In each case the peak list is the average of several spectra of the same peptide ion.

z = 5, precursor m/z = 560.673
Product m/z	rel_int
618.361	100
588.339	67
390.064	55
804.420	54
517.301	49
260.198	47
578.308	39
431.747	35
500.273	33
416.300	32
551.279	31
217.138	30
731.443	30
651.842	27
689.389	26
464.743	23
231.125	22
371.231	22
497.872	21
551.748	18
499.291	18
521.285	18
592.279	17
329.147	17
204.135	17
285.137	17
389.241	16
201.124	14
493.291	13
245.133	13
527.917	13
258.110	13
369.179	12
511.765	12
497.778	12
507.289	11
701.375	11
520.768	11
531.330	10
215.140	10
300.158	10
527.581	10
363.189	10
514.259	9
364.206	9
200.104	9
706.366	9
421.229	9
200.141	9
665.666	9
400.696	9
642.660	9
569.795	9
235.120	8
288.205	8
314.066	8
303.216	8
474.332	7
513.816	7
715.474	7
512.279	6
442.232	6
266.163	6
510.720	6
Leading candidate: KHNLPHNSLNFVFHGGSGS(ph)TAQEIK
Certainty: medium, 65%
Could also be: KHNLPHNSLNFVFHGGS(ph)GSTAQEIK (very low, 35%)
Protein's organism: Escherichia coli
Peak labels under the best match: [(260.198, "y_2 +IK"), (389.241, "y_3 +E"), (517.301, "y_4 +Q"), (588.339, "y_5 +A"), (689.389, "y_6 +T"), (266.163, "b_2 +KH"), (493.291, "b_4 +NL"), (364.206, "b_6^2 +PH"), (421.229, "b_7^2 +N"), (464.743, "b_8^2 +S"), (521.285, "b_9^2 +L"), (578.308, "b_10^2 +N"), (651.842, "b_11^2 +F"), (701.375, "b_12^2 +V"), (371.231, "y_3-H2O"), (499.291, "y_4-H2O"), (500.273, "y_4-NH3"), (512.279, "b_9-H2O^2"), (569.795, "b_10-NH3^2"), (329.147, "int. AQE"), (442.232, "int. AQEI")]

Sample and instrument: The sample material stems from Escherichia coli. Fragmentation = HCD.